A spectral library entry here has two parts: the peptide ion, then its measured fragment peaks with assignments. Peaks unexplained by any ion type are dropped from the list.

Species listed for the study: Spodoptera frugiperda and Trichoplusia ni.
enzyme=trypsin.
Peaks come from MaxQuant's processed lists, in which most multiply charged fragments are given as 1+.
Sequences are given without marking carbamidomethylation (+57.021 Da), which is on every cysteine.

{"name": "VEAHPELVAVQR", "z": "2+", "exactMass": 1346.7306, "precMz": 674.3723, "peak_list": [[175.119,145,"y1"],[181.108,439,"AH-CO internal"],[209.103,534,"AH internal"],[229.117,139,"b2"],[338.145,122,"EAH internal"],[409.218,1799,"a4"],[437.215,1204,"b4"],[456.263,273,"y8++"],[473.283,149,"y4"],[572.349,154,"y5"],[685.436,314,"y6"],[814.470,392,"y7"],[911.531,10000,"y8"],[1030.582,440,"y9-H2O"],[1048.588,589,"y9"],[1347.741,3816,"precursor"]]}
ID confidence: near certain

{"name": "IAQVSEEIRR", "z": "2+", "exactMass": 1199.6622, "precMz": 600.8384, "peak_list": [[157.133,1071,"a2"],[175.119,6435,"y1"],[185.130,1201,"b2"],[200.103,958,"AQ internal"],[313.189,4783,"b3"],[444.302,1138,"y3"],[444.751,878,"y7++"],[499.773,717,"y8-H2O++"],[500.267,1616,"y8-NH3++"],[556.321,6707,"y4-NH3"],[573.342,1092,"y4"],[591.834,2416,"precursor-H2O++"],[685.361,728,"y5-NH3"],[772.397,4723,"y6-NH3"],[789.421,4171,"y6"],[871.469,3160,"y7-NH3"],[888.492,2165,"y7"],[999.524,10000,"y8-NH3"],[1016.551,4122,"y8"],[1026.560,3857,"b9"],[1070.557,2346,"y9-NH3"],[1087.587,7750,"y9"]]}
ID confidence: near certain

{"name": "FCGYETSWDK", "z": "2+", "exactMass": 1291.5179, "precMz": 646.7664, "peak_list": [[120.081,4920,"F immonium"],[129.102,471,"y1-H2O"],[130.085,475,"y1-NH3"],[147.113,615,"y1"],[262.139,934,"y2"],[274.121,551,"SW internal"],[308.103,535,"b2"],[448.214,531,"y3"],[535.251,776,"y4"],[636.300,2364,"y5"],[765.345,822,"y6"],[928.409,870,"y7"],[985.425,10000,"y8"],[1145.455,1038,"y9"]]}
ID confidence: near certain

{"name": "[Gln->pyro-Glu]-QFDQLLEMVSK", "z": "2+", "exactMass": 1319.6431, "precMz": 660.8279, "peak_list": [[120.081,2930,"F immonium"],[130.086,621,"y1-NH3"],[147.113,1053,"y1"],[231.113,3127,"a2"],[234.145,6377,"y2"],[243.133,1541,"LE internal"],[244.093,3481,"DQ internal"],[259.108,2942,"b2"],[333.215,3157,"y3"],[374.134,4697,"b3"],[391.165,3809,"FDQ internal"],[464.258,2910,"y4"],[502.197,3362,"b4"],[593.295,4829,"y5"],[615.280,4856,"b5"],[706.384,10000,"y6"],[819.471,4910,"y7"]]}
ID confidence: near certain

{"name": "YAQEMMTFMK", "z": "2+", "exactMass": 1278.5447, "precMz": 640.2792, "peak_list": [[120.081,779,"F immonium"],[129.103,1470,"y1-H2O"],[130.086,890,"y1-NH3"],[136.076,10000,"Y immonium"],[147.113,2550,"y1"],[200.103,767,"AQ internal"],[207.113,6743,"a2"],[230.114,603,"QE-CO internal"],[235.109,2258,"b2"],[240.098,6138,"QE-H2O internal"],[258.108,6957,"QE internal"],[278.153,2446,"y2"],[363.166,864,"b3"],[371.138,4230,"QEM-H2O internal"],[389.149,2167,"QEM internal"],[425.223,2305,"y3"],[526.270,4002,"y4"],[657.313,3275,"y5"],[788.352,5075,"y6"],[899.385,974,"y7-H2O"],[917.395,7250,"y7"],[1027.442,5510,"y8-H2O"],[1028.428,4142,"y8-NH3"],[1045.453,3401,"y8"],[1099.462,541,"y9-NH3"],[1116.486,4493,"y9"]]}
ID confidence: near certain